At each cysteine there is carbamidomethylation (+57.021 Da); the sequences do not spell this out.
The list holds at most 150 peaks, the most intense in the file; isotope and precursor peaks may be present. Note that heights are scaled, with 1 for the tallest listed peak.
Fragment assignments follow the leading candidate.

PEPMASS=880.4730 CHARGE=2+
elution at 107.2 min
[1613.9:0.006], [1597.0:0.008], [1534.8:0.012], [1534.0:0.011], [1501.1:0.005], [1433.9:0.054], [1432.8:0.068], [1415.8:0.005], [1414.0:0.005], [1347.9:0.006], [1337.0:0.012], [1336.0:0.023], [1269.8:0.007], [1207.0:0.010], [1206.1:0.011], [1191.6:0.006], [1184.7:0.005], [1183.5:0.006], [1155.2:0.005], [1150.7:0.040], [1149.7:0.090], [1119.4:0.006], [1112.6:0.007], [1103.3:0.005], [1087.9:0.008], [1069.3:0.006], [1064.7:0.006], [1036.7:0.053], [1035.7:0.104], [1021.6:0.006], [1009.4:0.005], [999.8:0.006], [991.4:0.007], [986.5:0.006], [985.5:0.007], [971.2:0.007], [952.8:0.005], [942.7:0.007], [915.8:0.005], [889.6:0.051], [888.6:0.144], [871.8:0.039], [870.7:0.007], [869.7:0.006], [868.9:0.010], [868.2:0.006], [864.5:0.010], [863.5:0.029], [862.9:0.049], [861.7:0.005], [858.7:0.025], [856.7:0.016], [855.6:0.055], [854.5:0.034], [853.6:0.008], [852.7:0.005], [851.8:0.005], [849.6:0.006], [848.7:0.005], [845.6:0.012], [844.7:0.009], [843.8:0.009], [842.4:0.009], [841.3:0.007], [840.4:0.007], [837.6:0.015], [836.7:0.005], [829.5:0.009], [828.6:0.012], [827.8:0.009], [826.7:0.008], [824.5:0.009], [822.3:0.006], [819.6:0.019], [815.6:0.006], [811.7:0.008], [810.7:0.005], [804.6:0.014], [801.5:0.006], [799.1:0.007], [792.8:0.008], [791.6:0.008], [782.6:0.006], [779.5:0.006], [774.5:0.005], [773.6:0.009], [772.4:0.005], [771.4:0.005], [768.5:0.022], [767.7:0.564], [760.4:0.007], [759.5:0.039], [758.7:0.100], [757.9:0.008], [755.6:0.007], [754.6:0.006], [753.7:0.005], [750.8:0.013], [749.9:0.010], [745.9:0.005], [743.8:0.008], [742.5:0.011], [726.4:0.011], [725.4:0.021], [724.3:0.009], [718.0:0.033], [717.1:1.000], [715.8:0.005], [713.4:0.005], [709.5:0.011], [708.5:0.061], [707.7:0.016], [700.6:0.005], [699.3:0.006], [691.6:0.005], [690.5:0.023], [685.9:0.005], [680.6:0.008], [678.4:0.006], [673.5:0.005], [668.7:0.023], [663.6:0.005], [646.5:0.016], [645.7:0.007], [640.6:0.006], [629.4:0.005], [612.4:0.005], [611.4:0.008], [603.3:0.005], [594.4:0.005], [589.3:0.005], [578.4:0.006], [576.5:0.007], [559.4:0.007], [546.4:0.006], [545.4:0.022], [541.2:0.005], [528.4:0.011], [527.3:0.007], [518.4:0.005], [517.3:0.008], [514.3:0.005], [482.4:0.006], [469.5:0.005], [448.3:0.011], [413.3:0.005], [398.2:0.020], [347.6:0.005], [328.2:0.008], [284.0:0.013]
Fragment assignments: 690.5: y6 | 888.6: y8 +PT | 1035.7: y9 +F | 1149.7: y10 +N | 668.7: y11^2 +W | 1432.8: y12 +P | 717.1: y12^2 | 767.7: y13^2 +T | 725.4: b6 | 758.7: y13-H2O^2 | 708.5: b6-NH3 | 854.5: b7-H2O | 855.6: b7-NH3 | 871.8: precursor-H2O^2 | 691.6: y6 M+1 | 709.5: b6-NH3 M+1 | 726.4: b6 M+1 | 856.7: b7-NH3 M+1 | 889.6: y8 M+1 | 1036.7: y9 M+1 | 1150.7: y10 M+1 | 1433.9: y12 M+1
First choice: LITPWNFPTNQTSLK (confident)
Modified residues: none | Molecular formula: C82H126N20O23 | Calculated mass: 1758.9305 Da | Precursor error: +0.6 ppm | Intensity explained: 69% | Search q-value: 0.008 | Protein match: Putative aldehyde dehydrogenase (SAV2122, Q99SD6) | Location: 142-156 | Species: Staphylococcus aureus | Cleavage: one end was not made by the enzyme

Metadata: Taxonomy: Staphylococcus aureus subsp. aureus str. Newman. The protease used was trypsin. Fragment ions were generated by CID. Low-resolution MS/MS; allow 0.5 m/z on fragment masses.